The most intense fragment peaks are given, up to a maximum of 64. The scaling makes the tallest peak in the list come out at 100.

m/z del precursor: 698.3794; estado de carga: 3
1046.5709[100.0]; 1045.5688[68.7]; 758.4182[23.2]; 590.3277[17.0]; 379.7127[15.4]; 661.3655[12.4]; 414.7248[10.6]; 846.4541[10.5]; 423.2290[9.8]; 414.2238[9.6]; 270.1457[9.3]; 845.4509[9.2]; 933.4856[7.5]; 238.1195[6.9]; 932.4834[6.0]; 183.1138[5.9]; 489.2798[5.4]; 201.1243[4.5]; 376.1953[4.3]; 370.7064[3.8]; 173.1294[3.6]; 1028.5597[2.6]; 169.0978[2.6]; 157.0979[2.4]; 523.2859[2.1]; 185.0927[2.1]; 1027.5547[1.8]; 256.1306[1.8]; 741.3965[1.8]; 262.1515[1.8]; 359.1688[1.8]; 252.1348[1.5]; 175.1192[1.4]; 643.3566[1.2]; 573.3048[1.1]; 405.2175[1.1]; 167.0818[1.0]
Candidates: no reliable match
Precursor neutral mass: 2092.116 Da

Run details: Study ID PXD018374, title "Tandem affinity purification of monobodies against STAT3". Derived from Homo sapiens. Mass spectrometer: Q Exactive.